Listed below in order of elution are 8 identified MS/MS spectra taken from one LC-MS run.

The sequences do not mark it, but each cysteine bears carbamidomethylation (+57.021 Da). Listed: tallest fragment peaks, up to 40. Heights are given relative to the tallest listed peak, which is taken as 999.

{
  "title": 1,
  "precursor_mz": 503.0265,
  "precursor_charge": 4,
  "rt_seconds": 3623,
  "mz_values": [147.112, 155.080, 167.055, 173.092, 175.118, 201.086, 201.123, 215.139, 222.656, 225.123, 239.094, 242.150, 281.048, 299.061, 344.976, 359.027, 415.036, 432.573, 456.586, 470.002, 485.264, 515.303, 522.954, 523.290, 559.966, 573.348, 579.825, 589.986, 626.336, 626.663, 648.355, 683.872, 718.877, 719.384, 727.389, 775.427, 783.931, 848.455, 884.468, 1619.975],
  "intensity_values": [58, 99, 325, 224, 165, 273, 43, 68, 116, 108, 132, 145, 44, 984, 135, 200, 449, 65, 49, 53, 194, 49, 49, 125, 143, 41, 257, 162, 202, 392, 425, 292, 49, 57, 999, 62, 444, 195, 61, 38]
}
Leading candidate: IQAEISAHELTLEELRR isolated at M+1 - 0.90
Marked peaks: internal AE-CO (173.09), y1 (175.12), internal AE (201.09), internal IS (201.12), internal LT (215.14), y3 2+ (222.66), b2-NH3 (225.12), b2 (242.15), y10 3+ (432.57), y12 3+ (485.26), y8 2+ (515.30), y13 3+ (522.95), y13 3+ 13C (523.29), y4 (573.35), y9 2+ (579.83), y10 2+ (648.36), y11 2+ (683.87), y12-NH3 2+ (718.88), y12-NH3 2+ 13C (719.38), y12 2+ (727.39), y13-NH3 2+ (775.43), y13 2+ (783.93), y14 2+ (848.46)

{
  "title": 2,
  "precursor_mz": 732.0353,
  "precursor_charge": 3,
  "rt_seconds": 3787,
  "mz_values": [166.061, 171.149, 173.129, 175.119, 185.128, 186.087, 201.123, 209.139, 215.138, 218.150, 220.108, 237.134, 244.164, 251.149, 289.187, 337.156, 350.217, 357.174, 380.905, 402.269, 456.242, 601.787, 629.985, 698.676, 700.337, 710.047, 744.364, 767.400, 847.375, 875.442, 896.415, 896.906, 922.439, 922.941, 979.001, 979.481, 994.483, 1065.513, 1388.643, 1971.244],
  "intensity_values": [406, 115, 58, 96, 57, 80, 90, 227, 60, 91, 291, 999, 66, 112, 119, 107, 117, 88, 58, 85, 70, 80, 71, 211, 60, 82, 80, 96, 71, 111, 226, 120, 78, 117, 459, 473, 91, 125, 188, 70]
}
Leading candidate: VHLDIQVGEHANDYAEIAAK isolated at M+1 - 0.90
Marked peaks: internal IA (185.13), internal AN (186.09), y2-NH3 (201.12), a2 (209.14), y2 (218.15), b2 (237.13), internal HL (251.15), y3 (289.19), b3 (350.22), internal DIQ (357.17), y4 (402.27), internal DIQV (456.24), y11 2+ (601.79), y19 3+ (698.68), y14 2+ (744.36), b16 2+ (896.42), y17 2+ (922.44), y17 2+ 13C (922.94), b18-H2O 2+ (979.48), y9 (994.48), y10 (1065.51), y13 (1388.64)

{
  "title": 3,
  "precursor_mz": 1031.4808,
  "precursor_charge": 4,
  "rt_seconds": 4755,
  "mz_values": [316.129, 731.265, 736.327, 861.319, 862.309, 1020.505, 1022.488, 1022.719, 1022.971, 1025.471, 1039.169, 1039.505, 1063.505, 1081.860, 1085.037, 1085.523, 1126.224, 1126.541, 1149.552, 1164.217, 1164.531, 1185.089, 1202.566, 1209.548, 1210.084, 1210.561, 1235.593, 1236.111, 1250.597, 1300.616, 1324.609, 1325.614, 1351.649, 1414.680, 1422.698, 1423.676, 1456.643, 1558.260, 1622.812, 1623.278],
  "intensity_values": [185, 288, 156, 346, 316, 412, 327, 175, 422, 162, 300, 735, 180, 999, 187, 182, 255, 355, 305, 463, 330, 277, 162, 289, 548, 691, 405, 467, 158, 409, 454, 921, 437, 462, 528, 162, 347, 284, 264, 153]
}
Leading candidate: EFGANDNMGASSITQETSLGGKEEFVATTESTTETKEPK isolated at M+1 - 0.90
Marked peaks: b3-H2O (316.13), b7-NH3 (731.27), b8-H2O (861.32), b8-NH3 (862.31), y9 (1020.51), y29 3+ (1039.17), y29 3+ 13C (1039.51), y31 3+ (1081.86), y20 2+ (1085.04), y10 (1149.55), y22 2+ (1185.09), y23 2+ (1235.59), y11 (1250.60), y12 (1351.65), y26 2+ (1414.68), y13 (1422.70), y29 2+ (1558.26)

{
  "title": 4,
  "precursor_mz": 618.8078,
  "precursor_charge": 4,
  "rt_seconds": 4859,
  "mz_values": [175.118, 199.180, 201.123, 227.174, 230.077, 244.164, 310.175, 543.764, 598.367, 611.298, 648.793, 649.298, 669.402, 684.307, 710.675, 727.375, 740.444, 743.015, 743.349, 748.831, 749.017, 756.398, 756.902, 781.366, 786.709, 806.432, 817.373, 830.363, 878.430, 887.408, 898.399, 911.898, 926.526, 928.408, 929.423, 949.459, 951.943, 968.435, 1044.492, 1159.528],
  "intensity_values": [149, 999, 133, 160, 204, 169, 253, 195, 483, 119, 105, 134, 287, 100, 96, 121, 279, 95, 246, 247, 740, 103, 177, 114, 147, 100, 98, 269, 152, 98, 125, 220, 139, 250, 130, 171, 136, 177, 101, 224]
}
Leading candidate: LIDNISSREEIDHAEYYLYK isolated at M+1 - 0.90
Marked peaks: a2 (199.18), b2 (227.17), y2 (310.18), y8 2+ (543.76), y17 3+ (710.68), y18 3+ (749.02), y19 3+ (786.71), y6 (878.43), y7 (949.46), y15 2+ (951.94)

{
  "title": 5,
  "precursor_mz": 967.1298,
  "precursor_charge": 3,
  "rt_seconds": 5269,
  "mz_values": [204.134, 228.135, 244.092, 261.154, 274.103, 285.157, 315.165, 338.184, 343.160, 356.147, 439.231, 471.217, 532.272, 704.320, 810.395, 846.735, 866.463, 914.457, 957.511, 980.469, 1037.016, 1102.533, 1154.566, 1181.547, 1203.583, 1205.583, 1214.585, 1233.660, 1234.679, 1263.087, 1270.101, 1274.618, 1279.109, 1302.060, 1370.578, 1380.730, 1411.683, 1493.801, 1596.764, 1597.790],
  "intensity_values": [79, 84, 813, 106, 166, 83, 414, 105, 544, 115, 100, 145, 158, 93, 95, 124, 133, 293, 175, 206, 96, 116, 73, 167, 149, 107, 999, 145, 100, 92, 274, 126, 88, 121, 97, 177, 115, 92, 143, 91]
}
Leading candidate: DAGVQPEEISYINAHATSTPLGDAAENK isolated at M+1 - 0.90
Marked peaks: internal VQ (228.14), b3 (244.09), y2 (261.15), internal GVQ (285.16), a4 (315.17), b4 (343.16), internal PEE (356.15), b5 (471.22), y5 (532.27), y7 (704.32), y9 (914.46), y19 2+ (980.47), y20 2+ (1037.02), y11 (1102.53), y12 (1203.58), y23-H2O 2+ (1205.58), y23 2+ (1214.59), y24-NH3 2+ (1270.10), y13 (1274.62), y14 (1411.68), y16 (1596.76)

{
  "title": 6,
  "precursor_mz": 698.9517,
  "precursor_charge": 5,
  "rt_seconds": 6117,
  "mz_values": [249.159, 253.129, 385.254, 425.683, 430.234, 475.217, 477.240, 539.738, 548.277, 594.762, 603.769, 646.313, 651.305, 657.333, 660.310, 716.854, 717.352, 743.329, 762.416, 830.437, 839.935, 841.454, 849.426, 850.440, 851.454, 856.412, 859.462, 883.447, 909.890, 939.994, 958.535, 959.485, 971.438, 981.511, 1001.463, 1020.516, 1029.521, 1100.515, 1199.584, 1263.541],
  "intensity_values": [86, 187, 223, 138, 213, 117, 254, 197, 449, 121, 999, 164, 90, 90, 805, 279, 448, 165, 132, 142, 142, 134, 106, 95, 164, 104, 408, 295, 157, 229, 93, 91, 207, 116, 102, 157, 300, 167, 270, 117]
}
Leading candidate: HTTCNHVVEQLLPTSAWGTHYVVPTLASQSR isolated at M+1 - 0.90
Marked peaks: b7 2+ (425.68), y8 2+ (430.23), b8 2+ (475.22), y4 (477.24), b9 2+ (539.74), y5 (548.28), b10-H2O 2+ (594.76), b10 2+ (603.77), b11-H2O 2+ (651.31), b11 2+ (660.31), b12 2+ (716.85), b12 2+ 13C (717.35), y7 (762.42), y8-H2O (841.45), y8 (859.46), y9 (958.54), y19-H2O 2+ (1020.52), y19 2+ (1029.52)

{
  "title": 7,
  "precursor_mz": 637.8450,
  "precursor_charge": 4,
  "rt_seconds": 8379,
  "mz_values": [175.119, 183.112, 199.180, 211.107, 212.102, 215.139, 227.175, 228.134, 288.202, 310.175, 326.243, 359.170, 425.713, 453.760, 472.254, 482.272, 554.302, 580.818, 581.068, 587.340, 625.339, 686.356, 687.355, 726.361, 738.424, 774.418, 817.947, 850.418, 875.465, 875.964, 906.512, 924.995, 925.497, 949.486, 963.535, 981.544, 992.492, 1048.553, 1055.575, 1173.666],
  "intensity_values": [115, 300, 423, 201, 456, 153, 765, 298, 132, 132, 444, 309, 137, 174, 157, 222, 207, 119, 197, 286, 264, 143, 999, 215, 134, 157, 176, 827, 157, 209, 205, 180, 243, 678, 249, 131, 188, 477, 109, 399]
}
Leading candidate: LNPN[Deamidated]FLVDFGKEPLGPALAHELR - 0.90; else LNPNFLVDFGKEPLGPALAHELR isolated at M+1 - 0.05
Marked peaks under the best match: y1 (175.12), b2-NH3 (211.11), b2 (228.13), y2 (288.20), y8 2+ (453.76), y9 2+ (482.27), y4 (554.30), y11 2+ (587.34), y5 (625.34), y6 (738.42), y21 3+ (774.42), y15 2+ (817.95), y16 2+ (875.47), y16 2+ 13C (875.96), y8 (906.51), y17 2+ (925.00), y17 2+ 13C (925.50), y9 (963.54), y18 2+ (981.54), y11 (1173.67)

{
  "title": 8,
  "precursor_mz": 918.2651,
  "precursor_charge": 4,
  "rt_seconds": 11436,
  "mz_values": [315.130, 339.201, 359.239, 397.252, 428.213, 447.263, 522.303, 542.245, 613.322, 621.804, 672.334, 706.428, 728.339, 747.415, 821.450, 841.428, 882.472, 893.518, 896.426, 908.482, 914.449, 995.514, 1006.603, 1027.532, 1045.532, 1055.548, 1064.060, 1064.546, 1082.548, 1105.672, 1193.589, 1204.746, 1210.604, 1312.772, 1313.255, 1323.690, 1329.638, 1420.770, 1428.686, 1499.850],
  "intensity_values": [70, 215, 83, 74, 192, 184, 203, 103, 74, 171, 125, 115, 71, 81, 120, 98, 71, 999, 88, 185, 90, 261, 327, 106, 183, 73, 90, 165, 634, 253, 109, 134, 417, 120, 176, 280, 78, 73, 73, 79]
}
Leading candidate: LAQDPFPLYPGEVLEKDITPLQVVLPNTALHLK isolated at M+1 - 0.90
Marked peaks: internal AQD (315.13), internal PLQ (339.20), y3 (397.25), b4 (428.21), y8 2+ (447.26), b6 (672.33), b8 (882.47), y8 (893.52), y9 (1006.60), b9-H2O (1027.53), b9 (1045.53), b19-NH3 2+ (1055.55), b19 2+ (1064.06), y10 (1105.67), y11 (1204.75)

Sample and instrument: The sample is from Homo sapiens. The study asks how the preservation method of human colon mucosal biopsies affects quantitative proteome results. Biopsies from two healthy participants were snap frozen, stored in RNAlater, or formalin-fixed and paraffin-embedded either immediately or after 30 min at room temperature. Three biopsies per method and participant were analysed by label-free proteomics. Recorded for this sample: material: colon mucosal biopsy (sigmoid colon); clinical group: healthy; treatment: RNAlater; time: 0 min before stabilization; method: label-free nanoLC-MS/MS, Q Exactive Plus, positive HCD. Protein cleavage by trypsin. Fragment ions were generated by HCD.